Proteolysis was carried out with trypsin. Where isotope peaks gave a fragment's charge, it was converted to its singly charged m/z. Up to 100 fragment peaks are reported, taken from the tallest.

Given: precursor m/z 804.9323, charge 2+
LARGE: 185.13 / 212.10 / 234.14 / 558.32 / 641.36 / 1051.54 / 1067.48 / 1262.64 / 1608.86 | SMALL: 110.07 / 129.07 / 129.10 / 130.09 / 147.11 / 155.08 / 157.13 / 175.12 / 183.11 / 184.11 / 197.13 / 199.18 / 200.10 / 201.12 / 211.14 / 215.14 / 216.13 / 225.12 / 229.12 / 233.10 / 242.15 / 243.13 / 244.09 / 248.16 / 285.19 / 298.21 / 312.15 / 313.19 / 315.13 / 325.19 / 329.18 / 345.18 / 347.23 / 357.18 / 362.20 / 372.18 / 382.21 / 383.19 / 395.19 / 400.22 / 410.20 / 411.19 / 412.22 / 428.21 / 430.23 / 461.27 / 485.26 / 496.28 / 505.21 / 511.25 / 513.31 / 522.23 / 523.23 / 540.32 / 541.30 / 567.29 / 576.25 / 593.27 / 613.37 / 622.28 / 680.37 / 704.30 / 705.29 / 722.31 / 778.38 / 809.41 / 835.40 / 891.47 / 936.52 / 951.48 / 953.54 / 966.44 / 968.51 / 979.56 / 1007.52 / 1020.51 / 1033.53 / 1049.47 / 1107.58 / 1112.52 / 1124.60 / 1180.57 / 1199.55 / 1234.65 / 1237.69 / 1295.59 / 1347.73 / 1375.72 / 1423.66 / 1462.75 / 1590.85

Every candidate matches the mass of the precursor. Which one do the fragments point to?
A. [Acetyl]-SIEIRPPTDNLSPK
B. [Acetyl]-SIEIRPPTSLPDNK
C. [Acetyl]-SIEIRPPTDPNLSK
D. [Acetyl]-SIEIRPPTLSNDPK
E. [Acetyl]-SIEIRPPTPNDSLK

C.

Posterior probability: 99%
Peaks accounted for: y1 at 147.11; y2 at 234.14; y3 at 347.23; y4 at 461.27; y5 at 558.32; y9 at 968.51; y10 at 1124.60; y11 at 1237.69; b2 at 243.13; b3 at 372.18; b4 at 485.26; b5 at 641.36; b8 at 936.52; b9 at 1051.54; b11 at 1262.64; b12 at 1375.72; b13 at 1462.75; y1-H2O at 129.10; y1-NH3 at 130.09; y2-H2O at 216.13; y5-H2O at 540.32; y5-NH3 at 541.30; y9-NH3 at 951.48; y10-NH3 at 1107.58; b2-H2O at 225.12; b9-H2O at 1033.53; a2 at 215.14; a5 at 613.37; a11 at 1234.65; a12 at 1347.73; p at 1608.86; internal LS-H2O at 183.11; internal PN-CO at 184.11; internal LS at 201.12; internal PN at 212.10; internal PNL at 325.19; internal PPTD at 411.19; internal PPTDPN at 622.28